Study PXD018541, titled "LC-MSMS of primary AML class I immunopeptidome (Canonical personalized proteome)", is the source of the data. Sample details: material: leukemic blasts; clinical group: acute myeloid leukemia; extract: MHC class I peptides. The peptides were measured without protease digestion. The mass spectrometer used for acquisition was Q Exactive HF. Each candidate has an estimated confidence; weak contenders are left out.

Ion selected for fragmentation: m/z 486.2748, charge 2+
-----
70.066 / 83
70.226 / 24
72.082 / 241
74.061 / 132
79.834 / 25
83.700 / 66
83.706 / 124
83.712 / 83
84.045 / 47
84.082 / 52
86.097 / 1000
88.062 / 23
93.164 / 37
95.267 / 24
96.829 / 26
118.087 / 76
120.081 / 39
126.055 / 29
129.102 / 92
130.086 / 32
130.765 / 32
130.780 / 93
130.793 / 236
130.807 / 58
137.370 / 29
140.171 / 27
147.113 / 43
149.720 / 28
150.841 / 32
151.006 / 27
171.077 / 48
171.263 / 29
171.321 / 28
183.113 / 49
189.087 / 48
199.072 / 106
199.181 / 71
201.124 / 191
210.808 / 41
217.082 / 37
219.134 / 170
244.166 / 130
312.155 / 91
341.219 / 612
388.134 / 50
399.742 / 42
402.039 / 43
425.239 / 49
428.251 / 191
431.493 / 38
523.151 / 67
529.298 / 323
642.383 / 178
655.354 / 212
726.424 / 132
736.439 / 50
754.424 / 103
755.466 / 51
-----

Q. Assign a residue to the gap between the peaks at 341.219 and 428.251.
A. The match is serine (S): gap 87.032, residue mass 87.032.

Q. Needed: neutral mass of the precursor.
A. The calculation (m/z − 1.00728) × 2 returns 970.535 Da.

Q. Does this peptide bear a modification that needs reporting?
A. No.

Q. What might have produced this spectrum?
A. ESLLTSPPK, confident

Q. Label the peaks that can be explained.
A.
70.066  P immonium
74.061  T immonium
84.045  E-H2O immonium
84.082  K-NH3 immonium
86.097  L/I immonium
129.102  y1-H2O
130.086  y1-NH3
147.113  y1
183.113  int SL-H2O
189.087  a2
199.072  b2-H2O
201.124  int SL
217.082  b2
244.166  y2
312.155  b3-H2O
341.219  y3
425.239  b4-H2O
428.251  y4
529.298  y5
642.383  y6
755.466  y7